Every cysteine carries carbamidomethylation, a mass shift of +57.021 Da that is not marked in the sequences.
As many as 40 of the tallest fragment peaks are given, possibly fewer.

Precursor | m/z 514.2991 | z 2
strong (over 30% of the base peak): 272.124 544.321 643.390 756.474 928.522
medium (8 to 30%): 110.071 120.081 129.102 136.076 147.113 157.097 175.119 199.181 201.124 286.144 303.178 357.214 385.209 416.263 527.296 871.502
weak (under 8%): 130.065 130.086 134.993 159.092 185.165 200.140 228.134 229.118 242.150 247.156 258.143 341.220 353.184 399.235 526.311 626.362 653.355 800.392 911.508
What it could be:
1. VGDIVQLQR [near certain]
Chemical formula: C44H78N14O14; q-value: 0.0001; Measured neutral mass: 1026.584 Da
Explained peaks: {"129.102": "a2+", "157.097": "b2+", "175.119": "y1+", "200.140": "internal VQ-CO", "201.124": "internal DI-CO", "228.134": "internal VQ", "229.118": "internal DI", "242.150": "internal QL", "272.124": "b3+", "303.178": "y2+", "341.220": "internal IVQ", "357.214": "a4+", "385.209": "b4+", "399.235": "y3-NH3+", "416.263": "y3+", "526.311": "y4-H2O+", "527.296": "y4-NH3+", "544.321": "y4+", "626.362": "y5-NH3+", "643.390": "y5+", "756.474": "y6+", "871.502": "y7+", "928.522": "y8+"}

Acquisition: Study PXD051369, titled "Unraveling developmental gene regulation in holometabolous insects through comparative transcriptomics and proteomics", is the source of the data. The analysed material came from Bombyx mori. Conditions of this sample: material: whole animal; time: egg, freshly laid (white); stage: egg. Cleavage enzyme: trypsin. MS2 spectra: HCD, acquired on Orbitrap Exploris 480.